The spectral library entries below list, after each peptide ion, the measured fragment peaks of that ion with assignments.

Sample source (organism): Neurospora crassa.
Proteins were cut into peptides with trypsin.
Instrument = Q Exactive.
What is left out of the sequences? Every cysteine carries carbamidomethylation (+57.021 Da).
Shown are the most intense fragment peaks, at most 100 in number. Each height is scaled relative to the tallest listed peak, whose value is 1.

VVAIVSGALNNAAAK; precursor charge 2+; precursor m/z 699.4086
* 102.0560 -> 0.04
* 110.0720 -> 0.17
* 115.0870 -> 0.03
* 116.0710 -> 0.03
* 120.0810 -> 0.11
* 129.1030 -> 0.47 = y1-H2O
* 130.0870 -> 0.16 = y1-NH3
* 133.0430 -> 0.03
* 136.0760 -> 0.17
* 147.1130 -> 0.26 = y1
* 157.1340 -> 0.27 = internal AI-CO
* 158.0930 -> 0.03
* 159.0920 -> 0.07
* 169.0970 -> 0.03 = internal VS-H2O
* 171.1130 -> 0.08 = internal VA
* 171.1500 -> 0.58 = a2
* 175.1190 -> 0.21
* 181.0980 -> 0.04
* 183.1130 -> 0.04
* 185.1290 -> 0.25 = internal AI
* 185.1650 -> 0.13 = internal IV-CO
* 187.1080 -> 0.04 = internal VS
* 187.1450 -> 0.36
* 197.1290 -> 0.03
* 197.1650 -> 0.07
* 199.1450 -> 0.91 = b2
* 201.1240 -> 0.09 = y2-NH3
* 213.1600 -> 0.09 = internal IV
* 215.1390 -> 0.18
* 216.0970 -> 0.03 = internal SGA
* 218.1500 -> 0.09 = y2
* 225.1600 -> 0.03
* 226.1180 -> 0.09
* 232.1120 -> 0.08
* 239.1750 -> 0.08
* 240.1350 -> 0.03
* 242.1870 -> 0.04 = a3
* 244.1100 -> 0.15
* 244.1650 -> 0.17
* 245.0760 -> 0.03
* 246.1570 -> 0.19
* 249.1600 -> 0.04
* 260.1070 -> 0.04
* 260.1970 -> 0.10
* 270.1820 -> 1.00 = b3
* 277.1540 -> 0.08
* 284.1970 -> 0.22 = internal VAI
* 286.1400 -> 0.03
* 289.1880 -> 0.04 = y3
* 298.2120 -> 0.04
* 299.1730 -> 0.03 = internal ALN
* 300.1310 -> 0.03 = internal NNA
* 311.1720 -> 0.04
* 329.1820 -> 0.03 = internal SGAL
* 332.1610 -> 0.03
* 339.1650 -> 0.03
* 339.2010 -> 0.06
* 341.2550 -> 0.03
* 343.1740 -> 0.10
* 346.1770 -> 0.07
* 355.2700 -> 0.15 = a4
* 357.1780 -> 0.03
* 358.1760 -> 0.03
* 360.2240 -> 0.08 = y4
* 366.1790 -> 0.03
* 369.2500 -> 0.08
* 371.1660 -> 0.04 = internal NNAA
* 371.2300 -> 0.04 = internal AIVS
* 383.2660 -> 0.22 = b4
* 413.2160 -> 0.03 = internal ALNN
* 423.1690 -> 0.03
* 457.2450 -> 0.07 = y5-NH3
* 467.2250 -> 0.04
* 474.2670 -> 0.15 = y5
* 477.7690 -> 0.03
* 498.2700 -> 0.04
* 524.2480 -> 0.04
* 540.2440 -> 0.03
* 541.2740 -> 0.15
* 580.3160 -> 0.04
* 588.3160 -> 0.13 = y6
* 611.2810 -> 0.03
* 628.3020 -> 0.04
* 656.3400 -> 0.03
* 670.4340 -> 0.07
* 683.3420 -> 0.04
* 691.3470 -> 0.03
* 695.3310 -> 0.03
* 701.3930 -> 0.04 = y7
* 709.3550 -> 0.03
* 772.4160 -> 0.03
* 829.4540 -> 0.19 = y9
* 899.4580 -> 0.03 = y10-NH3
* 916.4840 -> 0.41 = y10
* 998.5100 -> 0.03
* 1015.5580 -> 0.24 = y11
* 1016.5420 -> 0.10
* 1069.5380 -> 0.03
* 1151.6300 -> 0.07
* 1199.6720 -> 0.03 = y13
Conf.: 0.99

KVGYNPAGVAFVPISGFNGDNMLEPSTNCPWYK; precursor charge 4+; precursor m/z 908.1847
* 102.0560 -> 0.09 = imm E
* 103.0550 -> 0.03
* 104.0530 -> 0.18 = imm M
* 110.0720 -> 0.08
* 120.0810 -> 1.00 = imm F
* 129.1030 -> 0.36 = y1-H2O
* 130.0870 -> 0.12 = y1-NH3
* 136.0760 -> 0.19 = imm Y
* 147.1130 -> 0.15 = y1
* 157.0980 -> 0.10 = internal VG
* 159.0920 -> 0.03 = imm W
* 167.0820 -> 0.09 = internal PS-H2O
* 171.1490 -> 0.07
* 175.1190 -> 0.06
* 183.1500 -> 0.31
* 184.0740 -> 0.08
* 185.0920 -> 0.10 = internal PS
* 193.0980 -> 0.03 = internal GY-CO
* 201.0880 -> 0.06
* 201.1240 -> 0.03 = internal IS
* 209.0930 -> 0.03
* 211.1440 -> 0.14 = b2-NH3
* 212.1030 -> 0.07 = internal NP
* 219.1140 -> 0.07 = internal AF
* 219.1500 -> 0.07
* 221.0930 -> 0.06 = internal GY
* 226.1190 -> 0.06 = internal PAG
* 243.1360 -> 0.07 = internal LE
* 245.1310 -> 0.05 = internal ML
* 256.1450 -> 0.09 = internal PW-CO
* 268.1310 -> 0.03
* 284.1390 -> 0.18 = internal PW
* 287.0990 -> 0.05 = internal NGD
* 297.1930 -> 0.07
* 298.1760 -> 0.17 = internal PIS
* 310.1770 -> 0.21 = y2
* 325.1880 -> 0.11 = internal PAGV
* 355.1980 -> 0.03 = internal PISG
* 389.1840 -> 0.03
* 394.2090 -> 0.05 = b8++
* 396.2260 -> 0.10 = internal PAGVA
* 400.1830 -> 0.06 = internal PSTN
* 429.7460 -> 0.03
* 439.2300 -> 0.07
* 443.7440 -> 0.11 = b9++
* 444.1710 -> 0.08 = internal CPW
* 444.2310 -> 0.03
* 447.2030 -> 0.08 = internal PWY
* 448.2560 -> 0.06 = b4
* 465.2610 -> 0.06
* 470.7530 -> 0.05 = b10-NH3++
* 474.2720 -> 0.08
* 479.2600 -> 0.06 = b10++
* 496.2540 -> 0.09 = y3
* 502.2670 -> 0.07 = internal PISGF
* 515.2980 -> 0.05
* 543.2930 -> 0.12 = internal PAGVAF
* 544.2880 -> 0.07 = b5-H2O
* 545.2760 -> 0.07 = b5-NH3
* 552.7980 -> 0.06 = b11++
* 560.2120 -> 0.10 = internal PSTNC
* 562.2990 -> 0.12 = b5
* 576.7590 -> 0.26 = y9++
* 586.2930 -> 0.03
* 593.3090 -> 0.59 = y4
* 599.2880 -> 0.03
* 616.3150 -> 0.10
* 659.3230 -> 0.05
* 730.3800 -> 0.06 = b7
* 753.3370 -> 0.18 = y5
* 787.4110 -> 0.16 = b8
* 788.3730 -> 0.11
* 815.3390 -> 0.03
* 823.3200 -> 0.04
* 823.4730 -> 0.10
* 824.4750 -> 0.10
* 843.3500 -> 0.03
* 867.3760 -> 0.11 = y6
* 885.3720 -> 0.08
* 886.4830 -> 0.26 = b9
* 902.4030 -> 0.19
* 931.4660 -> 0.12
* 957.5190 -> 0.46 = b10
* 959.4970 -> 0.06
* 968.4340 -> 0.14 = y7
* 1016.4120 -> 0.07
* 1017.4290 -> 0.03
* 1033.4330 -> 0.12
* 1055.4590 -> 0.15 = y8
* 1104.5880 -> 0.44 = b11
* 1106.5699 -> 0.08
* 1135.4821 -> 0.06 = y9-NH3
* 1152.2610 -> 0.03
* 1152.5150 -> 0.86 = y9
* 1175.6520 -> 0.03 = a12
* 1203.6500 -> 0.38 = b12
* 1205.6360 -> 0.07
* 1263.5350 -> 0.07 = y10-H2O
* 1281.5560 -> 0.14 = y10
* 1394.6100 -> 0.06
Conf.: 0.99

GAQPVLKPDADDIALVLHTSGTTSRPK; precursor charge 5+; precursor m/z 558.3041
* 101.0720 -> 1.00 = a2
* 110.0720 -> 0.48 = imm H
* 116.0710 -> 0.05
* 120.0810 -> 0.65
* 129.0660 -> 0.35 = b2
* 129.1030 -> 0.73 = y1-H2O
* 130.0870 -> 0.09 = y1-NH3
* 136.0760 -> 0.67
* 143.1180 -> 0.05
* 146.0930 -> 0.05
* 147.1130 -> 0.18 = y1
* 157.1340 -> 0.26
* 159.0770 -> 0.11
* 159.0920 -> 0.10
* 169.1340 -> 0.26
* 173.1290 -> 0.12
* 175.1190 -> 0.33
* 183.1500 -> 0.11
* 185.1290 -> 0.32
* 185.1650 -> 0.50
* 186.1250 -> 0.12
* 187.0720 -> 0.04
* 187.1440 -> 0.11
* 197.1290 -> 0.22
* 200.1040 -> 0.04
* 201.1250 -> 0.17
* 204.1350 -> 0.17
* 211.1460 -> 0.04
* 212.1040 -> 0.05
* 213.0880 -> 0.09
* 213.1600 -> 0.22
* 215.1390 -> 0.09
* 217.1340 -> 0.11
* 218.1510 -> 0.05
* 226.0820 -> 0.05
* 229.0940 -> 0.04
* 242.1870 -> 0.12
* 244.0940 -> 0.22
* 251.1500 -> 0.15
* 257.1240 -> 0.05 = b3
* 261.1230 -> 0.11
* 265.1190 -> 0.05
* 283.1450 -> 0.60
* 284.1970 -> 0.11 = internal ALV
* 310.2120 -> 0.04 = internal PVL
* 311.1390 -> 0.13
* 324.2280 -> 0.05
* 344.1200 -> 0.10
* 350.2210 -> 0.04 = internal VLH
* 357.1760 -> 0.05
* 360.1920 -> 0.16
* 372.2160 -> 0.09
* 389.2140 -> 0.12
* 416.2150 -> 0.21
* 438.3100 -> 0.04 = internal PVLK
* 452.2140 -> 0.21
* 459.2580 -> 0.11
* 476.2440 -> 0.17
* 487.3010 -> 0.04 = y4
* 488.2840 -> 0.18
* 514.1780 -> 0.15 = internal PDADD
* 517.3110 -> 0.11
* 527.2750 -> 0.14 = y10-H2O++
* 536.2780 -> 0.13 = y10++
* 551.3870 -> 0.04
* 583.8170 -> 0.10 = y11-H2O++
* 588.3410 -> 0.05 = y5
* 592.8230 -> 0.10 = y11++
* 611.4240 -> 0.05
* 633.3510 -> 0.04 = y12-H2O++
* 642.2640 -> 0.05
* 642.3560 -> 0.12 = y12++
* 643.3720 -> 0.09
* 646.3600 -> 0.05
* 656.3950 -> 0.14
* 674.3670 -> 0.32
* 681.3740 -> 0.05 = b20+++
* 689.3880 -> 0.04 = y6
* 698.8910 -> 0.11 = y13++
* 725.9140 -> 0.04 = y14-NH3++
* 734.4150 -> 0.12 = y14++
* 743.4210 -> 0.66
* 746.4160 -> 0.04 = y7
* 755.3570 -> 0.12
* 785.3950 -> 0.05
* 786.3900 -> 0.05
* 803.4080 -> 0.37
* 806.3730 -> 0.14
* 833.4480 -> 0.26 = y8
* 854.4230 -> 0.05
* 903.4170 -> 0.04
* 917.4690 -> 0.05 = y9-NH3
* 934.4970 -> 0.34 = y9
* 951.4750 -> 0.25
* 966.6050 -> 0.05
* 1062.5140 -> 0.09
* 1071.5620 -> 0.19 = y10
* 1072.5510 -> 0.05
* 1135.6021 -> 0.04
* 1184.6340 -> 0.10 = y11
Conf.: 0.99

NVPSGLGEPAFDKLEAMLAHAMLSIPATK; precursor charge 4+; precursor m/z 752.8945
* 101.0710 -> 0.02
* 102.0550 -> 0.02 = imm E
* 110.0720 -> 0.26 = imm H
* 120.0810 -> 0.14 = imm F
* 127.0870 -> 0.13
* 129.1030 -> 0.18 = y1-H2O
* 130.0860 -> 0.08 = y1-NH3
* 141.1030 -> 0.24 = internal PA-CO
* 143.1180 -> 0.05 = internal GL-CO
* 147.1130 -> 0.11 = y1
* 157.0980 -> 0.11 = internal PS-CO
* 167.0820 -> 0.04 = internal PS-H2O
* 169.0980 -> 0.33 = internal PA
* 171.1140 -> 0.04 = internal GL
* 173.1290 -> 0.03 = internal LS-CO
* 175.1190 -> 0.02
* 181.1090 -> 0.02 = internal AH-CO
* 184.0740 -> 0.17
* 185.0920 -> 0.10 = internal PS
* 186.1240 -> 1.00 = a2
* 187.0720 -> 0.06 = internal GE
* 187.1450 -> 0.22
* 201.1240 -> 0.03 = internal LS
* 209.1040 -> 0.07 = internal AH
* 214.1190 -> 0.17 = b2
* 215.1390 -> 0.05
* 224.1040 -> 0.12 = internal PSG-H2O
* 226.1190 -> 0.03
* 228.1350 -> 0.04 = internal GLG
* 230.1500 -> 0.07 = y2-H2O
* 234.1240 -> 0.02
* 242.1140 -> 0.19 = internal PSG
* 242.1500 -> 0.02
* 244.1290 -> 0.02 = internal DK
* 248.1610 -> 0.18 = y2
* 258.1460 -> 0.03 = internal SGL
* 259.1410 -> 0.03
* 270.1460 -> 0.10 = internal PAT
* 284.1240 -> 0.03 = internal GEP
* 300.1570 -> 0.02 = internal LGE
* 315.1670 -> 0.02 = internal SGLG
* 316.1670 -> 0.03 = internal PAF
* 319.1970 -> 0.04 = y3
* 327.2030 -> 0.18
* 355.2000 -> 0.07 = internal PSGL
* 375.2070 -> 0.07
* 376.2050 -> 0.02
* 384.2240 -> 0.03
* 385.1910 -> 0.02
* 398.2440 -> 0.07 = y4-H2O
* 412.2200 -> 0.03 = internal PSGLG
* 416.2520 -> 0.63 = y4
* 426.2000 -> 0.02
* 431.1940 -> 0.07 = internal PAFD
* 444.2100 -> 0.03
* 453.2270 -> 0.03 = internal MLAH
* 513.2650 -> 0.06
* 523.2480 -> 0.04
* 524.2620 -> 0.04
* 529.3320 -> 0.03 = y5
* 534.7990 -> 0.07 = y10++
* 541.2640 -> 0.19 = internal PSGLGE
* 559.2870 -> 0.06 = internal PAFDK
* 570.3140 -> 0.02 = y11++
* 616.3680 -> 0.05 = y6
* 622.3130 -> 0.02
* 635.3280 -> 0.03
* 646.3260 -> 0.02
* 654.3540 -> 0.03
* 672.3600 -> 0.02
* 698.3580 -> 0.05
* 706.3650 -> 0.03
* 709.3490 -> 0.03
* 724.3620 -> 0.03
* 729.4560 -> 0.05 = y7
* 801.4150 -> 0.04
* 814.7520 -> 0.02
* 848.9500 -> 0.02 = y16++
* 854.9330 -> 0.04
* 855.4190 -> 0.02
* 856.4080 -> 0.03
* 860.4910 -> 0.10 = y8
* 872.4550 -> 0.04
* 913.4990 -> 0.03
* 931.5300 -> 0.11 = y9
* 968.4780 -> 0.04
* 970.5080 -> 0.03 = y18++
* 1003.4970 -> 0.04
* 1004.4870 -> 0.03
* 1034.0031 -> 0.03
* 1068.5909 -> 0.07 = y10
* 1090.5430 -> 0.02
* 1116.5590 -> 0.03
* 1125.5389 -> 0.02
* 1128.0870 -> 0.03 = y21++
* 1128.6000 -> 0.06
* 1139.6230 -> 0.05 = y11
* 1187.6010 -> 0.05
* 1188.5870 -> 0.03 = b23-NH3++
* 1395.6830 -> 0.02
Conf.: 0.99

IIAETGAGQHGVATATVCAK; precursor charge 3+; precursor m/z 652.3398
* 101.0720 -> 0.02 = imm Q
* 104.0530 -> 0.02
* 110.0720 -> 0.09 = imm H
* 129.1030 -> 0.41 = y1-H2O
* 129.1120 -> 0.02
* 130.0870 -> 0.12 = y1-NH3
* 133.0430 -> 0.06 = imm C(cam)
* 136.0760 -> 0.04
* 141.1020 -> 0.02
* 147.1130 -> 0.20 = y1
* 155.0820 -> 0.04 = internal AT-H2O
* 157.1340 -> 0.06 = internal IA-CO
* 169.0970 -> 0.05
* 173.0930 -> 0.09 = internal AT
* 175.1190 -> 0.02
* 182.0820 -> 0.05
* 185.1290 -> 0.04 = internal IA
* 186.0880 -> 0.08 = internal GQ
* 186.1240 -> 0.04
* 187.1440 -> 0.07
* 199.1810 -> 1.00 = a2
* 200.1390 -> 0.02 = y2-H2O
* 201.0870 -> 0.09 = internal AE
* 201.1230 -> 0.02 = y2-NH3
* 204.0810 -> 0.02 = internal CA-CO
* 204.1340 -> 0.15
* 212.1030 -> 0.02 = internal TGA-H2O
* 213.0870 -> 0.04
* 215.1410 -> 0.07
* 218.1500 -> 0.15 = y2
* 226.1200 -> 0.02
* 226.1560 -> 0.05
* 227.1760 -> 0.32 = b2
* 229.1300 -> 0.05
* 230.1140 -> 0.04 = internal TGA
* 232.0760 -> 0.02 = internal CA
* 235.1440 -> 0.02
* 253.1190 -> 0.04
* 257.1250 -> 0.11 = internal AGQ
* 260.1970 -> 0.03
* 263.1400 -> 0.04
* 279.1820 -> 0.02
* 287.1350 -> 0.02 = internal TGAG
* 298.2120 -> 0.05 = b3
* 302.1360 -> 0.04 = internal AET
* 313.1500 -> 0.04
* 315.2020 -> 0.02
* 335.1750 -> 0.10
* 340.1620 -> 0.02
* 341.1460 -> 0.02
* 361.1540 -> 0.04 = y3-NH3
* 378.1810 -> 0.30 = y3
* 382.2100 -> 0.04
* 392.1860 -> 0.04
* 430.1920 -> 0.02
* 438.1980 -> 0.02
* 453.2460 -> 0.07
* 477.2450 -> 0.08 = y4
* 479.2370 -> 0.02
* 505.2800 -> 0.02
* 557.7870 -> 0.09 = y11++
* 578.2970 -> 0.08 = y5
* 588.3060 -> 0.02
* 609.2830 -> 0.02
* 617.7920 -> 0.04
* 620.3150 -> 0.02
* 643.3550 -> 0.02
* 643.8440 -> 0.02
* 649.3320 -> 0.07 = y6
* 663.3470 -> 0.04
* 708.3400 -> 0.05
* 714.3550 -> 0.06 = y15++
* 724.3470 -> 0.05
* 734.3280 -> 0.02
* 750.3800 -> 0.08 = y7
* 752.3320 -> 0.04
* 764.8830 -> 0.10 = y16++
* 779.3820 -> 0.02
* 821.4170 -> 0.13 = y8
* 855.9140 -> 0.02 = y18-H2O++
* 856.4140 -> 0.04 = y18-NH3++
* 864.9220 -> 0.18 = y18++
* 870.4610 -> 0.06
* 880.4190 -> 0.02
* 908.4260 -> 0.07
* 920.4840 -> 0.05 = y9
* 969.5350 -> 0.07
* 977.5080 -> 0.17 = y10
* 979.4760 -> 0.05
* 1007.5130 -> 0.02
* 1078.5439 -> 0.04
* 1100.5630 -> 0.02
* 1114.5660 -> 0.12 = y11
* 1133.5380 -> 0.02
* 1151.5291 -> 0.02
* 1175.5909 -> 0.07
* 1176.6110 -> 0.02
* 1234.5670 -> 0.05
* 1252.5730 -> 0.02
* 1299.6479 -> 0.02 = y13
Conf.: 0.99

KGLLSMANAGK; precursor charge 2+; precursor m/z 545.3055
* 100.0760 -> 0.10
* 101.1080 -> 0.06 = a1
* 102.0550 -> 0.09
* 110.0610 -> 0.06
* 115.0880 -> 0.04
* 116.0710 -> 0.07
* 119.4230 -> 0.04
* 120.0820 -> 0.15
* 127.0860 -> 0.04
* 129.1030 -> 1.00 = y1-H2O
* 130.0860 -> 0.23 = y1-NH3
* 136.0760 -> 0.08
* 141.0660 -> 0.06
* 143.0820 -> 0.06
* 145.0970 -> 0.22
* 147.1130 -> 0.43 = y1
* 155.0820 -> 0.11
* 159.0920 -> 0.09
* 161.0920 -> 0.17
* 169.0970 -> 0.05 = b2-NH3
* 171.0770 -> 0.08
* 171.1140 -> 0.06
* 173.0920 -> 0.08
* 173.1300 -> 0.05
* 175.1190 -> 0.29
* 186.1240 -> 0.20 = b2
* 189.0870 -> 0.05
* 191.3380 -> 0.04
* 197.1290 -> 0.28
* 199.1800 -> 0.08
* 201.1220 -> 0.05
* 204.1350 -> 0.27 = y2
* 215.1400 -> 0.66
* 225.1240 -> 0.07
* 226.1540 -> 0.07
* 239.1510 -> 0.05
* 243.1330 -> 0.09
* 244.1660 -> 0.56
* 260.1970 -> 0.28
* 261.1230 -> 0.11
* 268.1660 -> 0.66
* 275.1710 -> 0.09 = y3
* 286.1770 -> 0.20
* 299.2080 -> 0.10 = b3
* 302.9730 -> 0.04
* 326.1710 -> 0.07
* 360.1930 -> 0.06
* 377.1810 -> 0.05
* 384.2970 -> 0.06 = a4
* 389.2140 -> 0.07 = y4
* 412.2920 -> 0.05 = b4
* 431.2740 -> 0.07
* 440.2870 -> 0.18
* 460.2510 -> 0.10 = y5
* 541.3390 -> 0.09
* 657.4330 -> 0.10
* 678.3240 -> 0.24 = y7
* 701.3980 -> 0.06 = b7
* 727.4190 -> 0.06
* 744.4730 -> 0.29
* 791.4010 -> 0.18 = y8
* 815.4310 -> 0.05
* 845.5270 -> 0.32
* 846.5200 -> 0.20
* 961.5080 -> 0.09 = y10
Conf.: 0.99